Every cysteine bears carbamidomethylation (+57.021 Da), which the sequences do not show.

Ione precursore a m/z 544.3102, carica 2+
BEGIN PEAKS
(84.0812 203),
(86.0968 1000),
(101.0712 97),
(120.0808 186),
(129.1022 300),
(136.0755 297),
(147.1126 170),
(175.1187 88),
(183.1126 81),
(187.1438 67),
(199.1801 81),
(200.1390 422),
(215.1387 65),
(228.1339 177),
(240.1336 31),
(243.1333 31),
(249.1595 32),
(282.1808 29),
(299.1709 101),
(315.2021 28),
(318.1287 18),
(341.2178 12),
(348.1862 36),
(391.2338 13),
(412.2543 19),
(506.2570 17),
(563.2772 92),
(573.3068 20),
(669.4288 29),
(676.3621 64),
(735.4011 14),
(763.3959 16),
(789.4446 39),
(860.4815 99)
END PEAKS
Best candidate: NIALIGSAGSGK (99%)
Elemental formula: C46H82N14O16
Precursor error: +2.3 ppm
Bond coverage: 7 of 11
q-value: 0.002
Residues whose order the peaks leave open: N1-I2, S7-A8, G9-G11
Peak assignments:
mz,ion
84.0812,imm(K-17)
86.0968,imm(L/I)
129.1022,y1-18
147.1126,y1
200.1390,a2
228.1339,b2
299.1709,b3
348.1862,y4
412.2543,b4
506.2570,y6
563.2772,y7
676.3621,y8
789.4446,y9
860.4815,y10

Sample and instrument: The sample was digested using trypsin. The instrument was Q Exactive HF.